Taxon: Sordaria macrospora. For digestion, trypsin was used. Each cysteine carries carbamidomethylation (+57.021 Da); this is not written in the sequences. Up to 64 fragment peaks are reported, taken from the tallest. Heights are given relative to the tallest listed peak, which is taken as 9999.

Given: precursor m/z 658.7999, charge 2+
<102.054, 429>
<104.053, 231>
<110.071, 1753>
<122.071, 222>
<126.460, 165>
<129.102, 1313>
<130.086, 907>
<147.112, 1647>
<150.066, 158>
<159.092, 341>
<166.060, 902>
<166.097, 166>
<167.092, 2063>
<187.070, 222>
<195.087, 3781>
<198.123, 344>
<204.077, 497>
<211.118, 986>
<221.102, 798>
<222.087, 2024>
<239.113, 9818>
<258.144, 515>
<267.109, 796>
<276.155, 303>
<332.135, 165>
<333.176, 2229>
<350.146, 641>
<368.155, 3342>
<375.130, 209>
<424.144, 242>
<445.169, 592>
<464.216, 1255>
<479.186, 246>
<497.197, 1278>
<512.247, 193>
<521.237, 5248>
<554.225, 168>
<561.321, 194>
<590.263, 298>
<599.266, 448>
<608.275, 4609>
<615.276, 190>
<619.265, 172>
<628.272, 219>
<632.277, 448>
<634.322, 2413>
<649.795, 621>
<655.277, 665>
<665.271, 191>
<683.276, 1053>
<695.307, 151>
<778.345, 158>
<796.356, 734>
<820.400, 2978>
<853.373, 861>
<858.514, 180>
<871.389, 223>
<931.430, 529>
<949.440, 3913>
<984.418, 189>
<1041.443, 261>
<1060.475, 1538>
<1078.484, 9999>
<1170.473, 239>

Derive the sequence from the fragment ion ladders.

Charge 2+ and m/z 658.7999 put the neutral mass of the precursor at 1315.585 Da.

y ladder, starting at 19.018 for water plus a proton, read from the C-terminus:
y1 147.112: +128.094 = K
y2 276.155: +129.043 = E
y3 333.176: +57.021 = G
y4 464.216: +131.040 = M
y5 521.237: +57.021 = G
y6 634.322: +113.085 = L/I
y7 820.400: +186.078 = W
y8 949.440: +129.040 = E
y9 1078.484: +129.044 = E
Delta (MH+ - last y): 238.11 = perhaps H + T (order unknown)

b ladder, read from the N-terminal end, beginning with a proton (1.007):
b2 239.113: +238.106 = perhaps H + T (order unknown)
b3 368.155: +129.042 = E
b4 497.197: +129.042 = E
b5 683.276: +186.079 = W
b6 796.356: +113.080 = L/I
b8 984.418: +188.062 = perhaps G + M, or S + T (order unknown)
b9 1041.443: +57.025 = G
How far from the last b ion to MH+ minus water? 257.14 = perhaps E + K, or R + T (order unknown)

The steps fix <238.106>EEWLGMGEK, where a mass stands for residues that they leave open. Each L may be isoleucine.

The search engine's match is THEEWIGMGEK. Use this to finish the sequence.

238.106 Da is TH, whose residues add up to 238.107.
Total: 1315.587 Da calculated, 1315.585 Da from the precursor.

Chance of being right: 99%
Fragment ions: 147.112 [y1] | 276.155 [y2] | 333.176 [y3] | 464.216 [y4] | 521.237 [y5] | 634.322 [y6] | 820.400 [y7] | 949.440 [y8] | 1078.484 [y9] | 608.275 [y10^2] | 239.113 [b2] | 368.155 [b3] | 497.197 [b4] | 683.276 [b5] | 796.356 [b6] | 984.418 [b8] | 1041.443 [b9] | 129.102 [y1-18] | 130.086 [y1-17] | 258.144 [y2-18] | 931.430 [y8-18] | 1060.475 [y9-18] | 599.266 [y10-18^2] | 221.102 [b2-18] | 350.146 [b3-18] | 479.186 [b4-18] | 665.271 [b5-18] | 778.345 [b6-18] | 211.118 [a2] | 655.277 [a5] | 649.795 [precursor-18^2] | 187.070 [internal GE] | 267.109 [internal HE] | 375.130 [internal GMGE] | 445.169 [internal EEW] | 102.054 [imm(E)] | 104.053 [imm(M)] | 110.071 [imm(H)] | 159.092 [imm(W)]